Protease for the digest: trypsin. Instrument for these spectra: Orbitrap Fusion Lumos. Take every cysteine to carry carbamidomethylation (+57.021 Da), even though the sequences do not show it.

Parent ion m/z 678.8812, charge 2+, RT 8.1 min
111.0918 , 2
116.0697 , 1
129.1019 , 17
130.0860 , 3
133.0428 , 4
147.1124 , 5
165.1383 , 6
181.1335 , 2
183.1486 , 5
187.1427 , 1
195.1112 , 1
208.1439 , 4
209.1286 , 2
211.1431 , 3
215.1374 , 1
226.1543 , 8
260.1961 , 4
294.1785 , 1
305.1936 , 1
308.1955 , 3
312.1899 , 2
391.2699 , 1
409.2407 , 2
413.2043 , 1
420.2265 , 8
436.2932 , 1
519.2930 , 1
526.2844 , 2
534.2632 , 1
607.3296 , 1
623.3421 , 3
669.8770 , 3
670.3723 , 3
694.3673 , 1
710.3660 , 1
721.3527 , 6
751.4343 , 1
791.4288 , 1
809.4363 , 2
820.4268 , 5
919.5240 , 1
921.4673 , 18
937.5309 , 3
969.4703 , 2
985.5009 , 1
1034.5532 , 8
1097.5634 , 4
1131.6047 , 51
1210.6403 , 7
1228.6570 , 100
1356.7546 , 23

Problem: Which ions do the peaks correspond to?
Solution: {"y1 +K": 147.1124, "y2 +L": 260.1961, "y3 +C": 420.2265, "y4 +V": 519.2930, "y6 +DS": 721.3527, "y7 +V": 820.4268, "y8 +T": 921.4673, "y9 +I": 1034.5532, "y10 +P": 1131.6047, "y11 +P": 1228.6570, "b2 +KP": 226.1543, "b4 +PI": 436.2932, "b7 +TVD": 751.4343, "b9 +SV": 937.5309, "b10 +C": 1097.5634, "b11 +L": 1210.6403, "y1-18": 129.1019, "y1-17": 130.0860, "b2-18": 208.1439, "b2-17": 209.1286, "b3-18": 305.1936, "b9-18": 919.5240, "prec-18^2+": 669.8770, "prec-17^2+": 670.3723, "prec": 1356.7546, "int(PI-28)": 183.1486, "int(IT-28)": 187.1427, "int(PP)": 195.1112, "int(PI)": 211.1431, "int(IT)": 215.1374, "int(PIT-18)": 294.1785, "int(PPI)": 308.1955, "int(PIT)": 312.1899, "int(PPIT)": 409.2407, "int(PITVD)": 526.2844, "int(PPITVD)": 623.3421, "immonium C(cam)": 133.0428}

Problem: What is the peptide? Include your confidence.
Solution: KPPITVDSVCLK
Certainty: very strong, 99%